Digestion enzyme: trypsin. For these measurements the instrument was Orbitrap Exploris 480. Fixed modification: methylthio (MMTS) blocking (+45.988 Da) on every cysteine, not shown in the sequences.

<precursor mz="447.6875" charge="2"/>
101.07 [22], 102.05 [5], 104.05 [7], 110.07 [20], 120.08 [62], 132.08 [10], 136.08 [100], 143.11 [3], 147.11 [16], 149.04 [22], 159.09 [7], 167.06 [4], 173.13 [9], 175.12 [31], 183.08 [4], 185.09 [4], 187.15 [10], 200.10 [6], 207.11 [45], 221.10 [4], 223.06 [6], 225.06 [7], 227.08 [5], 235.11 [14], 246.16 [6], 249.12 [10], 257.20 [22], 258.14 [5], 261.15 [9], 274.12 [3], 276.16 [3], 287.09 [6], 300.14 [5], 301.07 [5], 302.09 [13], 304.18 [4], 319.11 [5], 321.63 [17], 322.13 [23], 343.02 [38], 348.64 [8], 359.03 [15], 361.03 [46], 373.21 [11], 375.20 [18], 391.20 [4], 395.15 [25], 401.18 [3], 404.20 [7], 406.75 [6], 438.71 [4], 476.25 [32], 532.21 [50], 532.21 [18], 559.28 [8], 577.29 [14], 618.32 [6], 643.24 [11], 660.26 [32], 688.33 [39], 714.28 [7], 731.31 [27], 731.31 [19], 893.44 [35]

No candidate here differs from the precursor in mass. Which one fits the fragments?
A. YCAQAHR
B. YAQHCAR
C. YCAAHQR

Option B. Series b and y, matched ions: 2 for A, 4 for B and 2 for C.

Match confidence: 99%
Peaks accounted for: 101.07 -> imm(Q), 110.07 -> imm(H), 136.08 -> imm(Y), 207.11 -> a2, 246.16 -> y2, 322.13 -> y5-17^2, 395.15 -> y3, 532.21 -> y4, 714.28 -> y6-17, 731.31 -> y6